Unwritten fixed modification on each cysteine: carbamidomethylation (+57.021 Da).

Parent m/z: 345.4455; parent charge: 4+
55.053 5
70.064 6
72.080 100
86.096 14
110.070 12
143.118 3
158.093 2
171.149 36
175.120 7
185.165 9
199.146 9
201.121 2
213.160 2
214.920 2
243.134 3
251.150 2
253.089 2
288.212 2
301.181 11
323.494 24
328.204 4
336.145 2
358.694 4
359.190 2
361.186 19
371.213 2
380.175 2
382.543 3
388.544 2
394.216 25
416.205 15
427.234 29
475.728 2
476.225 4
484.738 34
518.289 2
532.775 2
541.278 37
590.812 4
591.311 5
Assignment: VVVIHDDVNGRR
ID confidence: 0.99
Share of listed intensity explained: 92%
Bonds covered: 8 of 11
Protein: Lipoprotein (HFX_0491, I3R1W2)
Protein's organism: Haloferax mediterranei
Residues whose order the peaks leave open: V8-R11
Peak identities: 72.08: imm(V) | 86.10: imm(L/I) | 110.07: imm(H) | 158.09: y1-NH3 | 171.15: a2 | 175.12: y1 | 185.17: VI-CO internal | 199.15: b2 | 201.12: y5^3+ | 213.16: VI internal | 243.13: y4-NH3^2+ | 251.15: IH internal | 301.18: y5^2+ | 323.49: y8^3+ | 358.69: y6^2+ | 361.19: y9^3+ | 371.21: y3-NH3 | 394.22: y10^3+ | 416.21: y7^2+ | 427.23: y11^3+ | 475.73: y8-H2O^2+ | 476.23: y8-NH3^2+ | 484.74: y8^2+ | 532.78: y9-NH3^2+ | 541.28: y9^2+ | 590.81: y10^2+ | 591.31: y10^2+ iso1

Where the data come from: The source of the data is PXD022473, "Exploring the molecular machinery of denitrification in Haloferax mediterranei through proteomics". Derived from Haloferax mediterranei ATCC 33500. The sample: strain: R-4 (ATCC 33500); material: membrane fraction (detergent micelles); genotype: wild type; treatment: anaerobic with 50 mM nitrate (denitrifying); time: 6 days anaerobic incubation; medium: 20% salt water with 0.5% yeast extract; extract: Triton X-100 solubilised membrane proteins; method: reversed-phase peptide LC, positive ESI QTOF, Auto MS/MS. The digest was prepared with trypsin. The spectra were recorded with CID fragmentation.